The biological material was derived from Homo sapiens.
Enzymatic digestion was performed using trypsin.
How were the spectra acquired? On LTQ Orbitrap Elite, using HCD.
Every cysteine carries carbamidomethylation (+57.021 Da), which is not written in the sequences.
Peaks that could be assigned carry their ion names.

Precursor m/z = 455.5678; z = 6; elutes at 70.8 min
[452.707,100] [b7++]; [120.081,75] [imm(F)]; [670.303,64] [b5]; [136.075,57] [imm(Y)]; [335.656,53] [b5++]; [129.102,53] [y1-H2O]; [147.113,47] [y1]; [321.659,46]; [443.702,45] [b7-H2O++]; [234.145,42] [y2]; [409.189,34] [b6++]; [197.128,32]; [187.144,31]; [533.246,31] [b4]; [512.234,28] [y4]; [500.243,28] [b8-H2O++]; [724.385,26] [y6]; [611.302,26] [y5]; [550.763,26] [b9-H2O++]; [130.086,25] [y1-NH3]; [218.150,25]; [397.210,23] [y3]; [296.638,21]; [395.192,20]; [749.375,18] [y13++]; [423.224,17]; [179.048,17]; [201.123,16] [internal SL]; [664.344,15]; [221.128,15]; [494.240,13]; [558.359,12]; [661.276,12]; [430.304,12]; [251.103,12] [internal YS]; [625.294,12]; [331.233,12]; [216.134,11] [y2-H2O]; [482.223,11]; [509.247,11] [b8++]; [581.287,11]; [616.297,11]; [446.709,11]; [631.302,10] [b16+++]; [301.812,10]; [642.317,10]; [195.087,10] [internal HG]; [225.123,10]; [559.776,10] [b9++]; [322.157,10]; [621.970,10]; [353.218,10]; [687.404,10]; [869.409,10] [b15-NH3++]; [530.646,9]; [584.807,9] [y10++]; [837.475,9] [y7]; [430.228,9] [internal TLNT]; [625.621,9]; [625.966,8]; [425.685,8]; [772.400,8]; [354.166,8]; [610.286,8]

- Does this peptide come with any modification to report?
  No modification to report.

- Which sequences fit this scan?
  DRFNHFSLTLNTNHGHILVDYSK
Certainty: very strong, 99%

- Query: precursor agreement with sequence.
  theoretical_mz=455.5659; error=+4.2 ppm.

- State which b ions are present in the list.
  b4, b5, b6, b7, b8, b9 and b16.